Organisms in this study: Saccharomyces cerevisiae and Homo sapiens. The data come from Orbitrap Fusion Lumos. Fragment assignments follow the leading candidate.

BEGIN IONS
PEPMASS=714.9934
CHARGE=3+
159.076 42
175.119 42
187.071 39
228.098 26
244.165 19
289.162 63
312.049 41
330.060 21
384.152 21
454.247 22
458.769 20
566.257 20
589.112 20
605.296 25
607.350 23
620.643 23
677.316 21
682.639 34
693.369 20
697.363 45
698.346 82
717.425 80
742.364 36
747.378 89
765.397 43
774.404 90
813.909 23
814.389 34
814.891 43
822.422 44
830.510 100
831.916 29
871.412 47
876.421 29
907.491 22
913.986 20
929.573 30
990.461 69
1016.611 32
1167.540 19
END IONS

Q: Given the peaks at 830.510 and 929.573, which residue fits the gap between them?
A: Observed difference: 99.063. Matching residue: valine (V). Residue mass: 99.068.

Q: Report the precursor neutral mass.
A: 2141.958 Da. Working: subtract the proton mass 1.00728 from the m/z, then multiply by 3.

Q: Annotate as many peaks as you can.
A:
mz,ion
175.12,y1+
717.43,y6+
830.51,y7+
929.57,y8+
1016.61,y9+
742.36,y13++
814.39,y15++
871.41,y16++
187.07,b2+
607.35,y11-H3PO4++
693.37,y13-H3PO4++
765.40,y15-H3PO4++
822.42,y16-H3PO4++
384.15,b4-H2O+
159.08,a2+
814.89,y15++ isotope

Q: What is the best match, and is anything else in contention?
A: DASQNGSGDS(ph)QSVISVDKLR
Probability correct: 90%
Other contenders: DASQNGSGDSQS(ph)VISVDKLR [5%]
The fragments leave the site open.

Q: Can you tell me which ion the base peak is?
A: The ion at m/z 830.510 is y7+, corresponding to the last 7 residues (ISVDKLR), charge 1+.